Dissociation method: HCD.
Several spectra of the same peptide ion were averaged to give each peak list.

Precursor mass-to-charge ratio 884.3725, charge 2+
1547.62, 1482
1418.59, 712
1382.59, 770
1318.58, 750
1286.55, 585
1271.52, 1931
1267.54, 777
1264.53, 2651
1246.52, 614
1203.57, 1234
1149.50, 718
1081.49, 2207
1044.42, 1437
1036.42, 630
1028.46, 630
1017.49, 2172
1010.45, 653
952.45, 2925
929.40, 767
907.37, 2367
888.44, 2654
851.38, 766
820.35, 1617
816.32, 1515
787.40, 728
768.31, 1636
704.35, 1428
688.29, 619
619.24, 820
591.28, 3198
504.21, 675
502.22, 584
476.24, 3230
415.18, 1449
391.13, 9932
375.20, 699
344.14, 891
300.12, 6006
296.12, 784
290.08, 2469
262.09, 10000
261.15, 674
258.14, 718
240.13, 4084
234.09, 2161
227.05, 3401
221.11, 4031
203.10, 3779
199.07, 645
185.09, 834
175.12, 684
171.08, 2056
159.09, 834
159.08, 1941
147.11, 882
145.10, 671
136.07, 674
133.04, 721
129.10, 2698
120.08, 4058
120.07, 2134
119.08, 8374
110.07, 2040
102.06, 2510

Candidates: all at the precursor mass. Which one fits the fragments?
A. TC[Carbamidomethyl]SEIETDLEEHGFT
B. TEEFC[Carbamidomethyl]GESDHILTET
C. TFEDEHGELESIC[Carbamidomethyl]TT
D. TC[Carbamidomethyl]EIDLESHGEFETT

D; TC[Carbamidomethyl]EIDLESHGEFETT. b and y ions with a match: 2 for A, 2 for B, 5 for C and 14 for D.

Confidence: 0.99
Marked peaks: 120.07 y1 | 221.11 y2 | 820.35 y7 | 907.37 y8 | 1036.42 y9 | 1149.50 y10 | 1264.53 y11 | 262.09 b2 | 391.13 b3 | 504.21 b4 | 619.24 b5 | 1271.52 b11 | 1418.59 b12 | 1547.62 b13 | 102.06 y1-H2O | 203.10 y2-H2O | 1246.52 y11-H2O | 234.09 a2 | 290.08 int. C[Carbamidomethyl]E | 110.07 imm(H) | 120.08 imm(F) | 133.04 imm(C(cam))